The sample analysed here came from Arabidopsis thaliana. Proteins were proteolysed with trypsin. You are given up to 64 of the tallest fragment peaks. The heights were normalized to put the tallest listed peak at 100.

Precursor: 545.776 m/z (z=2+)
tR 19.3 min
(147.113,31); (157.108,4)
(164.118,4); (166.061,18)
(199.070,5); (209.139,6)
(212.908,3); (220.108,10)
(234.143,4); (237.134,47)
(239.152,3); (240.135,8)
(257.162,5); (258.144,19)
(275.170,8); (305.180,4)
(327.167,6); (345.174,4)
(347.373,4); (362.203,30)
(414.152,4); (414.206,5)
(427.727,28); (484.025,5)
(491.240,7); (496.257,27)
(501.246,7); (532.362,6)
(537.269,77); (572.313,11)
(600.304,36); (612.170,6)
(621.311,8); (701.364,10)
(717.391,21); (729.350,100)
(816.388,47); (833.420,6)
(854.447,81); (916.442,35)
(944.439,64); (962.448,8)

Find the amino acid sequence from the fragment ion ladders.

Taking the precursor at m/z 545.776 with its charge of 2+, we get a neutral mass of 1089.537 Da.

The y ladder begins at 19.018 (water plus a proton) and is read from the C-terminus:
y1 147.113: +128.095 = K
y2 275.170: +128.057 = Q
y3 362.203: +87.033 = S
y4 491.240: +129.037 = E
From the final y ion to the full peptide (MH+): 599.30 = an unresolved gap

b ions in order from the N-terminus, measured from a proton (1.007):
b? 414.206: +413.199 = an unresolved gap
b? 501.246: +87.040 = S
b? 600.304: +99.058 = V
b? 729.350: +129.046 = E
b? 816.388: +87.038 = S
b? 944.439: +128.051 = Q
Gap between the last b ion and the whole peptide (MH+, less water): 128.10 = K

Partial sequence: <gap 413.199>SVESQK.

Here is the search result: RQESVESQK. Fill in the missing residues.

The gap of 413.199 is RQE, calculated 413.202.
Total: 1089.541 Da calculated, 1089.537 Da from the precursor.

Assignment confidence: 99%
What each peak is: y1+ (147.113) | y2-H2O+ (257.162) | y2-NH3+ (258.144) | y2+ (275.170) | y3-NH3+ (345.174) | y3+ (362.203) | b3+ (414.206) | y4+ (491.240) | b4+ (501.246) | parent-NH3++ (537.269) | y5-H2O+ (572.313) | b5+ (600.304) | b6+ (729.350) | b7+ (816.388) | y8-H2O+ (916.442) | b8+ (944.439)